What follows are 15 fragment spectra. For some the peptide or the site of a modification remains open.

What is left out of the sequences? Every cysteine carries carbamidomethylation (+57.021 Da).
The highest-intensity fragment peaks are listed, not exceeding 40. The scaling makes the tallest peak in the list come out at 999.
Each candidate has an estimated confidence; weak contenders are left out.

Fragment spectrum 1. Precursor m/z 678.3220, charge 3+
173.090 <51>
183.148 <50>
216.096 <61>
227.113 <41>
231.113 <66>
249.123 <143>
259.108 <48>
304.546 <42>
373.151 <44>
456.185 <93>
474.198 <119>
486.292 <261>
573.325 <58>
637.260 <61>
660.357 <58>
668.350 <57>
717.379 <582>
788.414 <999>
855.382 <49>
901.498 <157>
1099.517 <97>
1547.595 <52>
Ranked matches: {"EFNTYFDNTLAGSSPIEK": "fairly high, 90%"}
Mass error: +0.8 ppm | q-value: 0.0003
Peak assignments:
486.292	y4
573.325	y5
660.357	y6
717.379	y7
788.414	y8
901.498	y9
259.108	b2-H2O
373.151	b3-H2O
474.198	b4-H2O
637.260	b5-H2O
249.123	a2

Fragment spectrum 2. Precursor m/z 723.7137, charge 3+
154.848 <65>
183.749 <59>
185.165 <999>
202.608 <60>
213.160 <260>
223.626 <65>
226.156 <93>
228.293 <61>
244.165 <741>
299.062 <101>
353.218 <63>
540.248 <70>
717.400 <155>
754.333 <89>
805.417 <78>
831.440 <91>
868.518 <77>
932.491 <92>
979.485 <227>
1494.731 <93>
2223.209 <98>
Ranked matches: {"VISALKEEFGYTNVM[+15.9949]QVPK": "fairly high, 90%"}
Mass error: +0.2 ppm | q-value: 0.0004
Peak assignments:
244.165	y2
717.400	y6
831.440	y7
932.491	y8
213.160	b2
226.156	y2-H2O
353.218	b4-H2O
185.165	a2

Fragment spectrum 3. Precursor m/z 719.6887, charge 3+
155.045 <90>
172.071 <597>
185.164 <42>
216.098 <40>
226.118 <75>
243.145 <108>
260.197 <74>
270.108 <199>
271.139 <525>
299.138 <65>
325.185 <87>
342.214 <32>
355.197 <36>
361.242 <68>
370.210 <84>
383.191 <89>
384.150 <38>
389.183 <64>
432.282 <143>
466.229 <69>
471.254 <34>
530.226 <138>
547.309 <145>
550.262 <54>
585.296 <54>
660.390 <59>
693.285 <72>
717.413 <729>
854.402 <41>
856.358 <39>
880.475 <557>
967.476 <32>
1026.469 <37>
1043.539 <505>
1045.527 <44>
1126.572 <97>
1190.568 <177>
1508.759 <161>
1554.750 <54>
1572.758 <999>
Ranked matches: {"GNVVTNPGDLM[+15.9949]YYGIDATIK": "high, 99%"}
Mass error: -0.8 ppm | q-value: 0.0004
Peak assignments:
260.197	y2
361.242	y3
432.282	y4
547.309	y5
660.390	y6
717.413	y7
880.475	y8
1043.539	y9
1190.568	y10
1572.758	y14
172.071	b2
271.139	b3
370.210	b4
471.254	b5
585.296	b6
854.402	b9
967.476	b10
1126.572	y10-CH4SO
1508.759	y14-CH4SO
1554.750	y14-H2O
155.045	b2-NH3
243.145	a3
342.214	a4
216.098	internal-TN
270.108	internal-PGD
383.191	internal-PGDL
384.150	internal-NPGD
530.226	internal-PGDLM[+15.9949]
693.285	internal-PGDLM[+15.9949]Y

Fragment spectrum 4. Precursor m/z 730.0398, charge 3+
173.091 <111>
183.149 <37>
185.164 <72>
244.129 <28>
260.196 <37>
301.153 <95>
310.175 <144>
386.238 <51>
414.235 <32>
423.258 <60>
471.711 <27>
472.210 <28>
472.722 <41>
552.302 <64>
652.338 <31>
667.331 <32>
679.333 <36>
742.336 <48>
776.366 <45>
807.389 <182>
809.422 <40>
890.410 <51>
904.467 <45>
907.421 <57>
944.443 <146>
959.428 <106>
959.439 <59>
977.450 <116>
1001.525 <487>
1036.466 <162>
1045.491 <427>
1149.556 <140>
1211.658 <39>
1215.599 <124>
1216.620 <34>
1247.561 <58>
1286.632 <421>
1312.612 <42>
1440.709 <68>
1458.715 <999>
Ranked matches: {"YHFTINNSPLPSNTINDIK": "fairly high, 90%"}
Mass error: +0.7 ppm | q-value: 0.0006
Peak assignments:
260.196	y2
904.467	y8
1001.525	y9
1211.658	y11
776.366	b6
890.410	b7
977.450	b8
959.439	b8-H2O

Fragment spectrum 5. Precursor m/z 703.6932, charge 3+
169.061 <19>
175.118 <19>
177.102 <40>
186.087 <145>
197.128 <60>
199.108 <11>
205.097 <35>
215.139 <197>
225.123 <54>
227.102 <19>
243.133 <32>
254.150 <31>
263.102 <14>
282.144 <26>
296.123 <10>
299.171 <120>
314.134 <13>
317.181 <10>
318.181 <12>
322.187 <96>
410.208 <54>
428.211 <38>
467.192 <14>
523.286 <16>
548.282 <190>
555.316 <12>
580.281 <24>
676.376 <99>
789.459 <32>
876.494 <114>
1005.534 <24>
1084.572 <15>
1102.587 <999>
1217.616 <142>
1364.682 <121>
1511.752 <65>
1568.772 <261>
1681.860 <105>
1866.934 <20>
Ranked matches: {"EIGQLGFFDPESIKPEFR": "high, 99%"}
Mass error: -0.0 ppm | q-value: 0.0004
Peak assignments:
175.118	y1
322.187	y2
548.282	y4
676.376	y5
789.459	y6
876.494	y7
1005.534	y8
1102.587	y9
1217.616	y10
1364.682	y11
1511.752	y12
1568.772	y13
1681.860	y14
1866.934	y16
243.133	b2
428.211	b4
1084.572	y9-H2O
225.123	b2-H2O
282.144	b3-H2O
523.286	b5-H2O
215.139	a2
177.102	internal-GF-CO
186.087	internal-GQ
199.108	internal-PE-CO
205.097	internal-GF
227.102	internal-PE
263.102	internal-FD
296.123	internal-PES-H2O
299.171	internal-IGQ
314.134	internal-PES
318.181	internal-LGF
467.192	internal-GFFD
555.316	internal-PESIK

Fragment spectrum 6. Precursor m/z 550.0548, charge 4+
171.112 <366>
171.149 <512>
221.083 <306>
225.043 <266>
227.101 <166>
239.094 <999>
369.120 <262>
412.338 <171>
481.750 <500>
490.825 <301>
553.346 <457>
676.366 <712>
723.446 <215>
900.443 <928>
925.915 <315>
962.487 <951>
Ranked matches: {"GISVRPLPETGKPEGFTGAVGK": "low, 60%", "anything else": "low, 40%"}
Peak assignments:
962.487	y10
481.750	y10++
676.366	y20+++
171.112	b2
723.446	b7

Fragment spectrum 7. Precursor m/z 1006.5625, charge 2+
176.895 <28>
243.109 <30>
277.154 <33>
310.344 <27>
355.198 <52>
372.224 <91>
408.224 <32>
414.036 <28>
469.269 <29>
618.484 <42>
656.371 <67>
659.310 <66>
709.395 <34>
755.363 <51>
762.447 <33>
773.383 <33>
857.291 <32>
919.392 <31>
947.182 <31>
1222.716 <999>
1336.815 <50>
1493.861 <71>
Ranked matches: {"IYNQGTIPTAIAINAVQPK": "fairly high, 90%"}
Mass error: +0.1 ppm | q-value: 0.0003
Peak assignments:
372.224	y3
656.371	y6
1222.716	y12
1493.861	y15
277.154	b2
355.198	y3-NH3
659.310	b6-H2O
773.383	b7-NH3
243.109	internal-NQ

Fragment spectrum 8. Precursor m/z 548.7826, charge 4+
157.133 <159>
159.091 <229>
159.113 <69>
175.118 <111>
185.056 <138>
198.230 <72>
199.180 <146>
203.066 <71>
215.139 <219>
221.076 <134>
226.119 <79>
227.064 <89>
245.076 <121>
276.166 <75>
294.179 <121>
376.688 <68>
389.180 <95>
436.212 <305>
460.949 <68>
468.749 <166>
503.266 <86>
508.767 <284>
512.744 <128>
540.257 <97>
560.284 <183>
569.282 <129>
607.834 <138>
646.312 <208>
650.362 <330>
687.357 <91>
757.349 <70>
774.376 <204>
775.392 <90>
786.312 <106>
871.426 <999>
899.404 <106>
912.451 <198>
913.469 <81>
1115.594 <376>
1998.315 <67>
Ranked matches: {"IPFADHIAASNALPQEDINR": "fairly high, 90%"}
Mass error: -0.4 ppm | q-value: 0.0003
Peak assignments:
175.118	y1
646.312	y5
774.376	y6
871.426	y7
436.212	y7++
468.749	b9++
569.282	b11++
757.349	y6-NH3
503.266	b10-H2O++
560.284	b11-H2O++

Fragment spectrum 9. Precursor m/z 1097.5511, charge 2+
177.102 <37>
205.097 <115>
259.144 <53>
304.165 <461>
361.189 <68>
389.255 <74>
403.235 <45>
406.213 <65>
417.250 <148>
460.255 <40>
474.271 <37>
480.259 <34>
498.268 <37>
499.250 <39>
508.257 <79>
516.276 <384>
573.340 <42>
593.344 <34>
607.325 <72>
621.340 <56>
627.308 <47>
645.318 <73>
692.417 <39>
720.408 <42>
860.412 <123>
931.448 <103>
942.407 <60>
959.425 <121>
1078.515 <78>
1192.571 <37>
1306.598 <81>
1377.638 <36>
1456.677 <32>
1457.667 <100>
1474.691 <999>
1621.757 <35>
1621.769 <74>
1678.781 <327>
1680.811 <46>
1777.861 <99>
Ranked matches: {"GFVIVGFPANNFASQEPGTNK": "high, 99%"}
Mass error: +1.0 ppm | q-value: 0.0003
Peak assignments:
516.276	y5
645.318	y6
860.412	y8
931.448	y9
1078.515	y10
1306.598	y12
1377.638	y13
1474.691	y14
1621.757	y15
1678.781	y16
1777.861	y17
205.097	b2
304.165	b3
417.250	b4
573.340	b6
720.408	b7
498.268	y5-H2O
499.250	y5-NH3
627.308	y6-H2O
1456.677	y14-H2O
1457.667	y14-NH3
177.102	a2
389.255	a4
692.417	a7

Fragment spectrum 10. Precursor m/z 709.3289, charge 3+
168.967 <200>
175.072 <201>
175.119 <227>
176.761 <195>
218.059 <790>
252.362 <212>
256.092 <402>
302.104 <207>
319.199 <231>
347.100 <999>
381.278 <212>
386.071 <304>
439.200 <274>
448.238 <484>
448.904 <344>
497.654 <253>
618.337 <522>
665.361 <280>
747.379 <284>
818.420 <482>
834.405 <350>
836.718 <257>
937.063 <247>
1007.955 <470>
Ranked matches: {"GCEIEGTNKDGFAEAVETAK": "fairly high, 90%"}
Mass error: +0.7 ppm | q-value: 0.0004
Peak assignments:
319.199	y3
448.238	y4
618.337	y6
747.379	y7
818.420	y8
218.059	b2
347.100	b3

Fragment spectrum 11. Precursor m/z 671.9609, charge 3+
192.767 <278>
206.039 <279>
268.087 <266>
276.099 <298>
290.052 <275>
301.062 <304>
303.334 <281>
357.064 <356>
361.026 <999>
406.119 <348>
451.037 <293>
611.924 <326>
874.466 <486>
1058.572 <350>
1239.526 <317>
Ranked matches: {"M[+15.9949]QSASTCPTCGGSGQILDK": "low, 60%", "anything else": "low, 40%"}
Peak assignments:
874.466	y9
276.099	b2

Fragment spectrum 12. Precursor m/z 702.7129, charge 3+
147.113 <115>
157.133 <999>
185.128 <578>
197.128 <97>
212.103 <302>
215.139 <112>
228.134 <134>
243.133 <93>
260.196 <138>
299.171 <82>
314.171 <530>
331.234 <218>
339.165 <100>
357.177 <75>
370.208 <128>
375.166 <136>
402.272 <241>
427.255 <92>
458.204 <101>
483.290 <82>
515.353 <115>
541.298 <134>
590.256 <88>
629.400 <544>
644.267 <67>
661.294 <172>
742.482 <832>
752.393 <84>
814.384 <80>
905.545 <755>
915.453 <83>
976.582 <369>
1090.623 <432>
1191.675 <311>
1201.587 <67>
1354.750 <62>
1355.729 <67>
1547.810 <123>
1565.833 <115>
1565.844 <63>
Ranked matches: {"AIEINPNYTNAYLNLAALK": "high, 99%"}
Mass error: +0.6 ppm | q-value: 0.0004
Peak assignments:
147.113	y1
260.196	y2
331.234	y3
402.272	y4
515.353	y5
629.400	y6
742.482	y7
905.545	y8
976.582	y9
1090.623	y10
1191.675	y11
1565.833	y14
185.128	b2
314.171	b3
427.255	b4
541.298	b5
752.393	b7
915.453	b8
1201.587	b11
1547.810	y14-H2O
157.133	a2
212.103	internal-NP
215.139	internal-IE-CO
228.134	internal-IN
243.133	internal-IE
299.171	internal-NLA
339.165	internal-EIN-H2O
357.177	internal-EIN
370.208	internal-NLAA
375.166	internal-PNY
590.256	internal-PNYTN
661.294	internal-PNYTNA

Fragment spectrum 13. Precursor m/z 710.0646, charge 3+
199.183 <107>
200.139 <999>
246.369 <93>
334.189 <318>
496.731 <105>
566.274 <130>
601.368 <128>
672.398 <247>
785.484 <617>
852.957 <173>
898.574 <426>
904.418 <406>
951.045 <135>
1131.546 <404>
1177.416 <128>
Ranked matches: {"NLPVHPDTQEVLLANQVLK": "fairly high, 90%"}
Mass error: +1.5 ppm | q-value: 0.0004
Peak assignments:
601.368	y5
672.398	y6
785.484	y7
898.574	y8
852.957	y15++
951.045	y17++
1131.546	b10
566.274	b10++
200.139	a2
334.189	internal-PVH

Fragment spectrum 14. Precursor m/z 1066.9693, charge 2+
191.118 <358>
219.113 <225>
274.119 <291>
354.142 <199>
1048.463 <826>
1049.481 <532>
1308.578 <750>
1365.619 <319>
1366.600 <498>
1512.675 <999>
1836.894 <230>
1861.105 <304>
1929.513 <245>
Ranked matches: {"AFESWFGPYPFYEDSYK": "fairly high, 90%"}
Mass error: +1.7 ppm | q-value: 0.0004
Peak assignments:
1048.463	y8
1308.578	y10
1512.675	y12
219.113	b2
191.118	a2
274.119	internal-SW

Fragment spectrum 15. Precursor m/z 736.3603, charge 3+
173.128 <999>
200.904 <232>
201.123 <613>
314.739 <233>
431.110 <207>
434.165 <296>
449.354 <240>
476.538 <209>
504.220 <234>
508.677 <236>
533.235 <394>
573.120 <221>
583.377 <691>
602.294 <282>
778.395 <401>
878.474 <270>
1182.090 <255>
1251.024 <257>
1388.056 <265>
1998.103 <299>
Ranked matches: {"ISLSFTTRSCPPPGGSWGSGR": "low, 60%", "anything else": "low, 40%"}
Peak assignments:
201.123	b2
173.128	a2

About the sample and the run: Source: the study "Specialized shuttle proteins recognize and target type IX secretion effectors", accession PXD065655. Biological source: Flavobacterium johnsoniae. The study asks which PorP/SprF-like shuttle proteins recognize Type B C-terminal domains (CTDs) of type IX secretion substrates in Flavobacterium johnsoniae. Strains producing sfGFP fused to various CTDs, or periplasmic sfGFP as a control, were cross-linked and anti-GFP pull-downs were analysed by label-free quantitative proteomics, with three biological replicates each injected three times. Proteins were proteolysed with trypsin. Instrument | Q Exactive Plus. Fragment m/z values are singly charged equivalents where a charge could be assigned, and as recorded otherwise.